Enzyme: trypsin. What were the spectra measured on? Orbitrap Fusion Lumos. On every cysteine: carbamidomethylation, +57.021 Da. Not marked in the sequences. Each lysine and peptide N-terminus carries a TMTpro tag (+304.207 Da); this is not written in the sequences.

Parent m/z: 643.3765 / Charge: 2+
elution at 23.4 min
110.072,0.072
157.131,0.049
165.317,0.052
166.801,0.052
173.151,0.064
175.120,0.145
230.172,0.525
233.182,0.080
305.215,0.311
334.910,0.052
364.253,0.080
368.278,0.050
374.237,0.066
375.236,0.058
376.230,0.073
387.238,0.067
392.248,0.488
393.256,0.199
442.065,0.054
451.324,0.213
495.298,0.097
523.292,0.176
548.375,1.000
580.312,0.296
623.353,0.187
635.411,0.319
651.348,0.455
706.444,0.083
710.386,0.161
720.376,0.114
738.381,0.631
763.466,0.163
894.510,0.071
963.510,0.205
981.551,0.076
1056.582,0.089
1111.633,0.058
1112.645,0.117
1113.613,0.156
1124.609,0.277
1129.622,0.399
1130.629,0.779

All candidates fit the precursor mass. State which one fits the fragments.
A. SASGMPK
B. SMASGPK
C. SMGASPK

SMGASPK, candidate C.

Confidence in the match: 99%
Explained peaks:
y2 548.38
b5 738.38
b1 392.25
b4 651.35
y3 635.41
intact tag 305.22
b3 580.31
y1 451.32
a4 623.35
b2 523.29
y5 763.47
a5 710.39
b5-H2O 720.38
a2 495.30
y4 706.44
a1 364.25
y6 894.51